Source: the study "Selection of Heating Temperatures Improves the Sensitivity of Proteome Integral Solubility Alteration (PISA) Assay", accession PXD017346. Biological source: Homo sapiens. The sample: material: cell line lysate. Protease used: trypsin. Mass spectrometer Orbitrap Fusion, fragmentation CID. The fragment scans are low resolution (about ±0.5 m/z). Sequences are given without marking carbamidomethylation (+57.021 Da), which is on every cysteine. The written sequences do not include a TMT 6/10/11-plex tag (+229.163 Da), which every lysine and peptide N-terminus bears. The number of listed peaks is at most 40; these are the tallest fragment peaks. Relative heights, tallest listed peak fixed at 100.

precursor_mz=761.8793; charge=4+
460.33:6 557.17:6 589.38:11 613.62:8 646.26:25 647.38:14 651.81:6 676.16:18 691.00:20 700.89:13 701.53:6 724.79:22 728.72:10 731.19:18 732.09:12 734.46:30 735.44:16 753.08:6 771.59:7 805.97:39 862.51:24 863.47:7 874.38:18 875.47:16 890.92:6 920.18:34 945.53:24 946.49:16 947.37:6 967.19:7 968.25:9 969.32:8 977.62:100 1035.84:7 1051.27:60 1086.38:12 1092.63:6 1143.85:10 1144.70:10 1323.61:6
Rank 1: VMEGLDAFDDLMQHTHIQPWYLR
Reliability: 99%
Other possibilities: none close
Modified residues: only the fixed ones
Monoisotopic mass: 3043.4887 Da
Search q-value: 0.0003
Stretches of unproven order: V1-M2, G4-L5, D10-Q13, H14-T15, P19-R23
What each peak is: 734.46 [y5], 862.51 [y6], 676.16 [y10++], 613.62 [y14+++], 651.81 [y15+++], 700.89 [y16+++], 1086.38 [y17++], 1143.85 [y18++], 460.33 [b2], 589.38 [b3], 874.38 [b6], 945.53 [b7], 1092.63 [b8], 967.19 [b15++], 1035.84 [b16++], 691.00 [b16+++], 728.72 [b17+++], 968.25 [y15-H2O++], 735.44 [y5 isotope], 863.47 [y6 isotope], 946.49 [b7 isotope]